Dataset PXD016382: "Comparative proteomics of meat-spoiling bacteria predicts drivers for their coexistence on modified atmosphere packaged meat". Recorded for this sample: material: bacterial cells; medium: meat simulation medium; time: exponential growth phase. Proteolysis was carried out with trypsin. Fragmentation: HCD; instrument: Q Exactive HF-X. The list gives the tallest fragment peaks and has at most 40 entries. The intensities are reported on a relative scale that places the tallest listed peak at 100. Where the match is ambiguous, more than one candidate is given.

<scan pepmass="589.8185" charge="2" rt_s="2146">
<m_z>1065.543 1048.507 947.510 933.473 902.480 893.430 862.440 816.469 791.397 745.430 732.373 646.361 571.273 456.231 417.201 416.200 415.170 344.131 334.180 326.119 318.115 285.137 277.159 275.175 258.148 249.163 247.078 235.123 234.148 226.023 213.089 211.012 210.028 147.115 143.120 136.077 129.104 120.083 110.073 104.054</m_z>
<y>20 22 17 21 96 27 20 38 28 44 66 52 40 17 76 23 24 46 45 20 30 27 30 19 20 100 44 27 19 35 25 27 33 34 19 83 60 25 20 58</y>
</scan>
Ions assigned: y1-H2O at 129.104; imm Y at 136.077; y1 at 147.115; a2 at 249.163; y2-NH3 at 258.148; y2 at 275.175; b2 at 277.159; b3 at 334.180; b7 at 732.373; y9 at 902.480; y10 at 1065.543
Possible sequences:
- IYGIGNNTAQK | 99%
Elemental formula: C51H83N15O17 | Calculated monoisotopic mass: 1177.6091 Da | Error: +11.3 ppm | Cleavages seen: 6 of 10 | Neutral mass: 1177.622 Da | Order not fixed by the main ion series: I4-N7, T8-A9